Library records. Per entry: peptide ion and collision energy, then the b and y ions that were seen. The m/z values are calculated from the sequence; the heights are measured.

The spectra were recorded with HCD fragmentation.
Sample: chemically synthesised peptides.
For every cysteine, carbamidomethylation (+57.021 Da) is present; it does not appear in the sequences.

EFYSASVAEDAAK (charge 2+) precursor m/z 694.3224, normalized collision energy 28
	(790.39) 100.0 [y8]
	(948.46) 83.9 [y10]
	(604.29) 62.9 [y6]
	(277.12) 59.0 [b2]
	(861.43) 55.0 [y9]
	(1111.53) 51.9 [y11]
	(703.36) 34.0 [y7]
	(533.26) 17.3 [y5]
	(404.21) 13.4 [y4]
	(289.19) 10.3 [y3]
	(440.18) 8.9 [b3]
	(556.27) 7.2 [y11++]
	(218.15) 6.4 [y2]
	(147.11) 5.6 [y1]
	(527.21) 4.4 [b4]
	(598.25) 3.4 [b5]
	(784.35) 1.4 [b7]
	(431.22) 1.2 [y9++]
	(1258.59) 0.7 [y12]
	(629.80) 0.6 [y12++]
	(474.74) 0.6 [y10++]
	(855.39) 0.5 [b8]

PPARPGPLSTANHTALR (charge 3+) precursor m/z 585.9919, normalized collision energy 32
	(829.96) 100.0 [y16++]
	(580.31) 34.3 [b12++]
	(460.29) 10.5 [y4]
	(711.39) 10.0 [y6]
	(781.43) 8.2 [y15++]
	(782.43) 8.1 [y7]
	(597.35) 7.4 [y5]
	(175.12) 6.7 [y1]
	(299.18) 6.1 [y5++]
	(393.73) 5.6 [b8++]
	(648.84) 4.9 [b13++]
	(356.20) 4.7 [y6++]
	(970.51) 4.4 [y9]
	(437.25) 3.7 [b9++]
	(442.24) 3.6 [y8++]
	(1159.62) 2.3 [b12]
	(883.47) 1.9 [y8]
	(391.72) 1.9 [y7++]
	(485.76) 1.9 [y9++]
	(422.25) 1.7 [b4]
	(487.77) 1.6 [b10++]
	(791.43) 1.5 [b16++]
	(699.37) 1.5 [b14++]
	(523.29) 1.4 [b11++]
	(1045.58) 1.3 [b11]
	(359.24) 1.3 [y3]
	(337.19) 1.2 [b7++]
	(288.67) 1.0 [b6++]

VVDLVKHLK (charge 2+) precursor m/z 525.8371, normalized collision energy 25
	(852.53) 100.0 [y7]
	(426.77) 63.9 [y7++]
	(476.30) 50.8 [y8++]
	(199.14) 46.9 [b2]
	(314.17) 29.9 [b3]
	(525.35) 28.0 [y4]
	(624.42) 25.2 [y5]
	(397.26) 22.8 [y3]
	(904.56) 17.8 [b8]
	(147.11) 17.3 [y1]
	(737.50) 16.4 [y6]
	(427.26) 14.7 [b4]
	(260.20) 12.7 [y2]
	(369.26) 7.0 [y6++]
	(951.60) 6.7 [y8]
	(452.78) 5.3 [b8++]
	(791.48) 3.3 [b7]
	(654.42) 2.1 [b6]
	(396.24) 1.5 [b7++]

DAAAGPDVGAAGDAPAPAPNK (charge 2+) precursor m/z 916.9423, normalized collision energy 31
	(1136.57) 100.0 [y13]
	(526.30) 64.4 [y5]
	(358.21) 59.7 [y3]
	(258.11) 48.4 [b3]
	(694.39) 43.8 [y7]
	(937.47) 40.5 [y10]
	(1008.51) 40.0 [y11]
	(765.43) 33.4 [y8]
	(724.36) 28.4 [y16++]
	(1447.72) 21.7 [y16]
	(187.07) 20.1 [b2]
	(1079.55) 18.5 [y12]
	(386.17) 18.3 [b5]
	(1504.74) 17.2 [y17]
	(329.15) 14.8 [b4]
	(1235.64) 13.6 [y14]
	(697.32) 13.6 [b8]
	(752.87) 12.0 [y17++]
	(880.45) 7.9 [y9]
	(598.25) 6.9 [b7]
	(754.34) 6.4 [b9]
	(1350.66) 5.1 [y15]
	(788.39) 4.9 [y18++]
	(597.34) 4.8 [y6]
	(825.37) 4.5 [b10]
	(429.25) 4.4 [y4]
	(261.16) 3.8 [y2]
	(540.28) 3.1 [y12++]
	(1575.78) 3.1 [y18]
	(896.41) 2.8 [b11]
	(469.24) 2.5 [y10++]
	(1139.50) 2.3 [b14]
	(823.91) 2.3 [y19++]
	(147.11) 2.3 [y1]
	(618.32) 1.9 [y14++]
	(1307.59) 1.2 [b16]
	(953.43) 0.9 [b12]
	(1068.46) 0.8 [b13]